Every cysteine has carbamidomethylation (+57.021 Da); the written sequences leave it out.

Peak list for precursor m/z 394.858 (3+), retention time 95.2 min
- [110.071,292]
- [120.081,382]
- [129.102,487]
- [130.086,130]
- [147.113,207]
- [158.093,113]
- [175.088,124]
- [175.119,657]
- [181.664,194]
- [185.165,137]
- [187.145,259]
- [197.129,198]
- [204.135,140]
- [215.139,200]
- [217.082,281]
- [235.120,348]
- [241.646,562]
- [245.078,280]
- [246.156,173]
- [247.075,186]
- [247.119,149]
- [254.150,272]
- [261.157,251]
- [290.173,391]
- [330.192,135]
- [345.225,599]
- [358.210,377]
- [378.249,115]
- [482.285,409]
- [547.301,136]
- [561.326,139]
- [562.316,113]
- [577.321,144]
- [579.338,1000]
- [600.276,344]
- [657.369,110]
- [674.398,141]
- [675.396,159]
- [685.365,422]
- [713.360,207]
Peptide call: MDELDPHVAR - 99%
Modified residues: none; Formula: C49H79N15O17S; Cleavages seen: 6 of 9; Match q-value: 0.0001; Source protein: ESX-1 secretion-associated protein EspL (espL, P9WJB9); Protein's organism: Mycobacterium tuberculosis; Neutral mass: 1181.552 Da; Order not shown by the fragments: M1-D2, E3-D5
Fragment matches: 110.071 = immonium H | 158.093 = y1-NH3+ | 175.119 = y1+ | 217.082 = internal DE-CO | 235.120 = internal PH | 241.646 = y4++ | 245.078 = internal DE | 246.156 = y2+ | 247.075 = b2+ | 290.173 = y5++ | 345.225 = y3+ | 482.285 = y4+ | 562.316 = y5-NH3+ | 579.338 = y5+

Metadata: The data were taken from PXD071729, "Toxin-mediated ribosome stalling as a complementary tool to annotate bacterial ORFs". Species sampled: Mycobacterium tuberculosis H37Rv. The digest was prepared with trypsin. Acquired on Orbitrap Eclipse.